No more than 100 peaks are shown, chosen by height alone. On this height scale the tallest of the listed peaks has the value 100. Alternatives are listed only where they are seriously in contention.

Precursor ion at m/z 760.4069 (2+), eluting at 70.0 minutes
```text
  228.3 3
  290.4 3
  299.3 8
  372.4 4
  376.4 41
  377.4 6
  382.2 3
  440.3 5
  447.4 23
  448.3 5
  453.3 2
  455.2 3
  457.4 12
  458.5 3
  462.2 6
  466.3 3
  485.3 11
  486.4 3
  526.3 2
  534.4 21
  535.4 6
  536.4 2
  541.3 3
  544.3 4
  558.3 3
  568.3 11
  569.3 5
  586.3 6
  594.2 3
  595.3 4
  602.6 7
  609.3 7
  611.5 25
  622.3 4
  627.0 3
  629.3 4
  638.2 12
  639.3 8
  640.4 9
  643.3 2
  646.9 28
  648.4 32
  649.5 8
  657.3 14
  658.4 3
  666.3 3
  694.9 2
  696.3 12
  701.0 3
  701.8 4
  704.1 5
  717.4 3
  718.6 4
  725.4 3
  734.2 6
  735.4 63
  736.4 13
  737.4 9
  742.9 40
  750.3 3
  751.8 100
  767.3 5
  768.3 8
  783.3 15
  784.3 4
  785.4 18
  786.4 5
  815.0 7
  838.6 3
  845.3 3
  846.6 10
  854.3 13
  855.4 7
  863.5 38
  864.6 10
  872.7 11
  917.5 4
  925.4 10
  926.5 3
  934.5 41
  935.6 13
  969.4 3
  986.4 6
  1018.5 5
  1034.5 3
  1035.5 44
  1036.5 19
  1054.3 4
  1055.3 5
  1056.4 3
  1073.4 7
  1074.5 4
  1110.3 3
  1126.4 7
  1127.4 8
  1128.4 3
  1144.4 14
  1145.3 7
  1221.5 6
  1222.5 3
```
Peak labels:
ion	m/z
y1 +K[TMT6plex]	376.4
y2 +A	447.4
y3 +S	534.4
y4 +N	648.4
y5 +S	735.4
y6 +Q	863.5
y7 +A	934.5
y8 +T	1035.5
y9^2 +W	611.5
y10^2 +A	646.9
b4	485.3
b5 +T	586.3
b6 +A	657.3
b7 +Q	785.4
b9 +SN	986.4
b10 +S	1073.4
b11 +A	1144.4
y5-18	717.4
y6-17	846.6
y7-17	917.5
y8-17	1018.5
b5-18	568.3
b6-17	640.4
b7-18	767.3
b7-17	768.3
b8-18	854.3
b9-17	969.4
b11-17	1127.4
a4	457.4
a5	558.3
parent-18^2	751.8
y1 13C	377.4
y2 13C	448.3
b4 13C	486.4
y3 13C	535.4
y4 13C	649.5
b6 13C	658.4
y5 13C	736.4
b7 13C	786.4
y6 13C	864.6
y7 13C	935.6
y8 13C	1036.5
b10 13C	1074.5
b11-17 13C	1128.4
b11 13C	1145.3
ID: INAWTAQSNSAK[TMT6plex]
Assignment confidence: 99%
Also possible: none close
Formula: C63[13C]4H107N18[15N]O21
Theoretical neutral mass: 1518.7993 Da
Precursor mass error: -0.1 ppm
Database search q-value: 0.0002
Measured neutral mass: 1518.799 Da
Stretches of unproven order: I1-N2

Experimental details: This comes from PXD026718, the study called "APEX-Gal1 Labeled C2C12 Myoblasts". Organism(s): Mus musculus. Sample details: strain: C2C12; material: myoblast cells; treatment: APEX-galectin-1 proximity labeling; extract: streptavidin enrichment of biotinylated proteins. The sample was digested using trypsin. Which instrument and fragmentation? Orbitrap Fusion and CID. MS2 resolution: low (0.5 m/z tolerance).